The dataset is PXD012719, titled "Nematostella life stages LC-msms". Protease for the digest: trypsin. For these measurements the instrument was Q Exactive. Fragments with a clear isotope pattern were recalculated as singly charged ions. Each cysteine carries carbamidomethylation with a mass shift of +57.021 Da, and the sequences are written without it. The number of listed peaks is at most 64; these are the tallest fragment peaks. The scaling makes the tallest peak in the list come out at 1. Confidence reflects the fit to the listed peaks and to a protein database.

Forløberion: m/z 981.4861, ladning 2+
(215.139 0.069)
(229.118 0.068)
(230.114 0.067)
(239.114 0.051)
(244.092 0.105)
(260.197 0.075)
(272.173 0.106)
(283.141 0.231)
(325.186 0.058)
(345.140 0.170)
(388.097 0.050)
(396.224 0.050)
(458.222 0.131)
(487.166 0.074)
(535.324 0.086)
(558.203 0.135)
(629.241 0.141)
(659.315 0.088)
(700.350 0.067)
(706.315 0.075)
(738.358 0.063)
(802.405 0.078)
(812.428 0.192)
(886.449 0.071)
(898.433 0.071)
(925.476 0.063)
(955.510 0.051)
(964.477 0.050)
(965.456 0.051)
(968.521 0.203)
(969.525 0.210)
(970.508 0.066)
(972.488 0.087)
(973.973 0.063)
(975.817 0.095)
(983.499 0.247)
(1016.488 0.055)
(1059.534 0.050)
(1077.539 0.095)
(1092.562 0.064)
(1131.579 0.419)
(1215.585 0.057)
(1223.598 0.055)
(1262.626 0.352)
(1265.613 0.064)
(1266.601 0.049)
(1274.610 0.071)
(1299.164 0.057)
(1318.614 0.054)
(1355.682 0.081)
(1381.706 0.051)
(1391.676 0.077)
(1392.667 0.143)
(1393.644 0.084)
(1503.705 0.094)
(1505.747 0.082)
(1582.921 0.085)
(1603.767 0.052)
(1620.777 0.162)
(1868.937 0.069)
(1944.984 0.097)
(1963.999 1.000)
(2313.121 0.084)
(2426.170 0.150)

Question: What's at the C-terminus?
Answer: Lysine [K].

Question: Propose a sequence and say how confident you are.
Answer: {"ITQDLEMYGVNYFQIK": "99%"}

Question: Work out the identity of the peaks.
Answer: 215.139 is b(2); 260.197 is y(2); 325.186 is b(3)-H2O; 345.140 is internal TQD; 458.222 is b(4); 535.324 is y(4); 700.350 is b(6); 812.428 is y(6); 968.521 is y(8); 969.525 is y(8) isotope; 972.488 is parent-H2O 2+; 1131.579 is y(9); 1262.626 is y(10); 1391.676 is y(11)

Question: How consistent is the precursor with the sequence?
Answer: The expected m/z is 981.4875, making the error -1.4 ppm.

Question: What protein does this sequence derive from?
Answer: FERM domain-containing protein (NEMVEDRAFT_v1g247943, A7SXF9), residues 196 to 211.